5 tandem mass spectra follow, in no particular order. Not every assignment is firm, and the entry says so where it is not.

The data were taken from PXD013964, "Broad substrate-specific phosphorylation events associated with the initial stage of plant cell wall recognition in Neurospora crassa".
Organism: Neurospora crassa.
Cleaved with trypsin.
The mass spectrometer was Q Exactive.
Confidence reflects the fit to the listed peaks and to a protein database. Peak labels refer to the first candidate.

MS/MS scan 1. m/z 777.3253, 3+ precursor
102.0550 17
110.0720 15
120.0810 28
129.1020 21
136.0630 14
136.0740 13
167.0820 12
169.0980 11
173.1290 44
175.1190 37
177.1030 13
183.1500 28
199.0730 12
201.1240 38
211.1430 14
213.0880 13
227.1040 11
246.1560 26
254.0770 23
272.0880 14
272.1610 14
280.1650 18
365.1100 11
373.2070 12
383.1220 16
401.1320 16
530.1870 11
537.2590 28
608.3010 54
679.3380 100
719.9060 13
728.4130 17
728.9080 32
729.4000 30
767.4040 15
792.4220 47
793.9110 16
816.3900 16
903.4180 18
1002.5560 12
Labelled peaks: y1 (175.1190) | y5 (537.2590) | y6 (608.3010) | y7 (679.3380) | y8 (792.4220) | y10 (1002.5560) | y15-H3PO4++ (793.9110) | b2-H3PO4 (199.0730) | b4-H3PO4 (401.1320) | a1 (102.0550) | internal PL-CO (183.1500) | internal PL (211.1430) | Imm-F (120.0810)
Sequence: (ac)-SS(ph)SDFETERS(ph)PLLAASTSSR [speculative]; (ac)-S(ph)SSDFETERS(ph)PLLAASTSSR [speculative]; (ac)-SSS(ph)DFETERS(ph)PLLAASTSSR [speculative]
Observed mass: 2328.954 Da

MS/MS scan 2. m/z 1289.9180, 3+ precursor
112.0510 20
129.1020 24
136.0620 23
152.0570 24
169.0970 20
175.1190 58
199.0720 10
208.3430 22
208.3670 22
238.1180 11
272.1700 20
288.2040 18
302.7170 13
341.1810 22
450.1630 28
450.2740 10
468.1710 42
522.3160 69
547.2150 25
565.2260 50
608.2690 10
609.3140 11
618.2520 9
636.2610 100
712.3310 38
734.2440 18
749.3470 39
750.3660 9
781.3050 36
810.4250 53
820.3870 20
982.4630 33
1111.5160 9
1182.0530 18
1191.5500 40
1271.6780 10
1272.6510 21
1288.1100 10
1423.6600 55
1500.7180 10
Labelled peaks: y1 (175.1190) | y2 (288.2040) | y4 (522.3160) | y7 (810.4250) | y10 (1111.5160) | y13 (1423.6600) | y13++ (712.3310) | b7 (734.2440) | b5-H3PO4 (468.1710) | b6-H3PO4 (565.2260) | b7-H3PO4 (636.2610) | b8-H3PO4 (749.3470) | b9-H3PO4 (820.3870) | internal PA (169.0970) | internal PDK (341.1810)
Sequence: (pyro)-QGTES(ph)PALATSSTPDKPASLAAGNEPSQEGDSSNPHIR [good]; (pyro)-QGT(ph)ESPALATSSTPDKPASLAAGNEPSQEGDSSNPHIR [speculative]
Elemental formula: C156H248N47O66P; Observed mass: 3866.732 Da

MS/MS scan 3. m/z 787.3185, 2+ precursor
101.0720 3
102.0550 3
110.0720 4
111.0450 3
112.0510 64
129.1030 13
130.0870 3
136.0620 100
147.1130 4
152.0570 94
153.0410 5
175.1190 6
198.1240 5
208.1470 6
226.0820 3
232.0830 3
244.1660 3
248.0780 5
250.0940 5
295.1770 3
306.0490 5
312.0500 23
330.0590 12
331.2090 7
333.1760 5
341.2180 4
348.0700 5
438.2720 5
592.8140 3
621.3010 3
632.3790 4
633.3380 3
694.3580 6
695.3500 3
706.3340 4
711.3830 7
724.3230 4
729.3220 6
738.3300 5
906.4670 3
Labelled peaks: y1 (175.1190) | y7 (633.3380) | y10 (906.4670) | y13-H2O++ (621.3010) | precursor-H3PO4++ (738.3300) | Imm-E (102.0550) | Imm-H (110.0720)
Sequence: S(ph)M(ox)SEHSSVSGGGLSR [tentative]; SM(ox)S(ph)EHSSVSGGGLSR [speculative]; SM(ox)SEHS(ph)SVSGGGLSR [speculative]
Observed mass: 1572.622 Da

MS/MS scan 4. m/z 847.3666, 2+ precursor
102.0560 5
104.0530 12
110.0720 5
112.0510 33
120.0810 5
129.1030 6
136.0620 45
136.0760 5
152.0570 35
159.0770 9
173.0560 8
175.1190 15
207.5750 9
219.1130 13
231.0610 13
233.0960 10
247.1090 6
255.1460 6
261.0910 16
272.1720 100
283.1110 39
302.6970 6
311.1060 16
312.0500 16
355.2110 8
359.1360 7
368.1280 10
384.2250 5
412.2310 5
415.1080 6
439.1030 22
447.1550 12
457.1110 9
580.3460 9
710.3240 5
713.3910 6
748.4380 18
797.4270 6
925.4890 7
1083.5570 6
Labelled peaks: y1 (175.1190) | y2 (272.1720) | y6 (710.3240) | b2 (311.1060) | b3 (368.1280) | y2-NH3 (255.1460) | y3-H3PO4 (355.2110) | y7-H3PO4 (713.3910) | b2-CH4SO (247.1090) | a2 (283.1110) | Imm-M (104.0530) | Imm-Y (136.0760)
Sequence: M(ox)YGTGTGAQTGVTT(ph)PR [good]
Elemental formula: C66H109N20O28PS; Observed mass: 1692.719 Da

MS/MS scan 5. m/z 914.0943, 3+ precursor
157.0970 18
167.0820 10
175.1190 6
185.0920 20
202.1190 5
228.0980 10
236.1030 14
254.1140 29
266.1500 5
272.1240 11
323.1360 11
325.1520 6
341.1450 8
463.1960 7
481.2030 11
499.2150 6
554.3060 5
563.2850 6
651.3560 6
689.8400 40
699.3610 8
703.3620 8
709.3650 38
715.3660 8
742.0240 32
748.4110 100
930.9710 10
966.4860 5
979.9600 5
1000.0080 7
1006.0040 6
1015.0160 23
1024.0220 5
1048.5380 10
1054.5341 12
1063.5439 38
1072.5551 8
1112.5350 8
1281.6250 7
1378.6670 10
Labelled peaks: y1 (175.1190) | y6 (554.3060) | y7 (651.3560) | y8 (748.4110) | y21++ (979.9600) | y24++ (1112.5350) | y21-H3PO4++ (930.9710) | y22-H3PO4++ (966.4860) | y23-H3PO4++ (1015.0160) | y24-H3PO4++ (1063.5439) | b3-H2O (228.0980) | b4-H2O (325.1520) | b6-H2O (499.2150) | internal SSP-H2O (254.1140) | internal PPA (266.1500) | internal SSP (272.1240)
Sequence: ASSPSSPPAGGSTGVSSARPSS(ph)PPPPGGAR [tentative]; ASSPSSPPAGGSTGVSSARPS(ph)SPPPPGGAR [speculative]; ASSPSSPPAGGSTGVS(ph)SARPSSPPPPGGAR [speculative]; ASSPSSPPAGGSTGVSS(ph)ARPSSPPPPGGAR [speculative]
Observed mass: 2739.261 Da